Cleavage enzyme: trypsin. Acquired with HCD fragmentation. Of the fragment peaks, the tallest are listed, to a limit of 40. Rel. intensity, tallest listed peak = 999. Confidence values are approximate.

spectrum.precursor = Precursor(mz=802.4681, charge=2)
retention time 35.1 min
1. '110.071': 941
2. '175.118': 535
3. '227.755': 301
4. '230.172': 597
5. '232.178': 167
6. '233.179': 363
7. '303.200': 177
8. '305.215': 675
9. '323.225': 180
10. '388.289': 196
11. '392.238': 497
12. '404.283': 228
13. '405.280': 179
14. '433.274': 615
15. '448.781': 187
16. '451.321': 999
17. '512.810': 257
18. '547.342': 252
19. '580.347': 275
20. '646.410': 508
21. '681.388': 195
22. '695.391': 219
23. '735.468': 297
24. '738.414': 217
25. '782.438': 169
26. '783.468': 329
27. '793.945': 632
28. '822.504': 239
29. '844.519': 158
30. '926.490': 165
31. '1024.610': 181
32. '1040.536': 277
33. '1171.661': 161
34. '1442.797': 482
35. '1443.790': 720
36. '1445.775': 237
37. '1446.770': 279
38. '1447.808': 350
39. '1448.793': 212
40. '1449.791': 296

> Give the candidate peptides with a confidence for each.
[TMTpro]-QFTTSGNLK[TMTpro]
Match confidence: near certain

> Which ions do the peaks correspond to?
305.215 (whole tag), 405.280 (a1), 433.274 (b1), 451.321 (y1), 512.810 (y7(2+)), 580.347 (b2), 681.388 (b3), 735.468 (y4), 782.438 (b4), 793.945 (precursor-17(2+)), 822.504 (y5), 926.490 (b6), 1024.610 (y7), 1040.536 (b7), 1171.661 (y8)

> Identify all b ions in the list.
b1, b2, b3, b4, b6 and b7.

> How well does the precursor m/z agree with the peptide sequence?
The theoretical m/z is 802.4686, which gives an error of -0.6 ppm.

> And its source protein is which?
Zinc finger and BTB domain-containing protein 17 (ZBTB17, Q13105), residues 482 to 490.